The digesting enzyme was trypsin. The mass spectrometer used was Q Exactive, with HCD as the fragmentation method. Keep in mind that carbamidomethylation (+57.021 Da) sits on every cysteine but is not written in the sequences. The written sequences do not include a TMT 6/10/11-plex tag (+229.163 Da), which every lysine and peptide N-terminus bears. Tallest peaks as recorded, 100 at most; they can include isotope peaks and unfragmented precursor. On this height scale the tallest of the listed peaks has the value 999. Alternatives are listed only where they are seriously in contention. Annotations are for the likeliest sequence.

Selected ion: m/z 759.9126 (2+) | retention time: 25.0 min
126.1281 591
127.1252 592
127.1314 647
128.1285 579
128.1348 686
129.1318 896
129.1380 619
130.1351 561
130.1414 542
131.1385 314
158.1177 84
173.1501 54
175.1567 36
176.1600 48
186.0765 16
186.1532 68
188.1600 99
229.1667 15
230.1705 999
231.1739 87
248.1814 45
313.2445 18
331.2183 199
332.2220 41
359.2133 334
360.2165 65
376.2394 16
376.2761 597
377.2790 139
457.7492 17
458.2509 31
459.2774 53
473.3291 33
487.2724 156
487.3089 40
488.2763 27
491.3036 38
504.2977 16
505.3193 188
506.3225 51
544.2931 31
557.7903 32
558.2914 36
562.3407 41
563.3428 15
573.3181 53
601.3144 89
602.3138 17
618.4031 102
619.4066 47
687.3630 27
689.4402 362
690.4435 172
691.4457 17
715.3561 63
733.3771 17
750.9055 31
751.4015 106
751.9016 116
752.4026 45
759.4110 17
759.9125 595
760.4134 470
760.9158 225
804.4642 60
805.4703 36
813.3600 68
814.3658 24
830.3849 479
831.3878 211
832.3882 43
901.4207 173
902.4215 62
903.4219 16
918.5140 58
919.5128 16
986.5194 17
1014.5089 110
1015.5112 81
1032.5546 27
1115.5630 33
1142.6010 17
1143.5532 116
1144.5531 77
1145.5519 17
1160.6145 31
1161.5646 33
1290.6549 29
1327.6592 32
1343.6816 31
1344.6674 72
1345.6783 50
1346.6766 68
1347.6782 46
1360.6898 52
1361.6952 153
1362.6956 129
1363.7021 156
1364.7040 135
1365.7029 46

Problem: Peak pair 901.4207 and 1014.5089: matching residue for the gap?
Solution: Taking the difference yields 113.0882, in agreement with leucine or isoleucine (L/I), residue mass 113.0841.

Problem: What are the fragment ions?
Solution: 230.1705 -> cleaved tag | 129.1318 -> reporter | 128.1348 -> reporter | 127.1314 -> reporter | 129.1380 -> reporter | 376.2761 -> y1 | 759.9125 -> precursor^2 | 127.1252 -> reporter | 126.1281 -> reporter | 128.1285 -> reporter | 130.1351 -> reporter | 130.1414 -> reporter | 830.3849 -> b5 | 760.4134 -> precursor^2+i | 689.4402 -> y4 | 359.2133 -> b1 | 131.1385 -> reporter | 760.9158 -> precursor^2+2i | 831.3878 -> b5+i | 331.2183 -> a1 | 505.3193 -> y2 | 901.4207 -> b6 | 690.4435 -> y4+i | 487.2724 -> b2 | 377.2790 -> y1+i | 1143.5532 -> b8 | 751.9016 -> precursor-NH3^2+i | 1014.5089 -> b7 | 751.4015 -> precursor-NH3^2 | 618.4031 -> y3 | 601.3144 -> b3 | 231.1739 -> cleaved tag+i | 1015.5112 -> b7+i | 1144.5531 -> b8+i | 813.3600 -> b5-NH3 | 360.2165 -> b1+i | 715.3561 -> b4 | 902.4215 -> b6+i | 804.4642 -> y5 | 918.5140 -> y6 | 459.2774 -> a2 | 573.3181 -> a3 | 506.3225 -> y2+i | 619.4066 -> y3+i | 752.4026 -> precursor-NH3^2+2i | 832.3882 -> b5+2i | 332.2220 -> a1+i | 487.3089 -> y2-H2O | 805.4703 -> y5+i | 750.9055 -> precursor-H2O^2 | 1160.6145 -> y8 | 1032.5546 -> y7 | 687.3630 -> a4 | 488.2763 -> b2+i | 814.3658 -> b5-NH3+i | 602.3138 -> b3+i | 1145.5519 -> b8+2i | 1142.6010 -> y8-H2O | 691.4457 -> y4+2i | 919.5128 -> y6+i | 903.4219 -> b6+2i

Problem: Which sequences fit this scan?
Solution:
1. EQNNDALEK	confident

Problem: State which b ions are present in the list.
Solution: b1, b2, b3, b4, b5, b6, b7 and b8.

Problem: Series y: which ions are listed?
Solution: y1, y2, y3, y4, y5, y6, y7 and y8.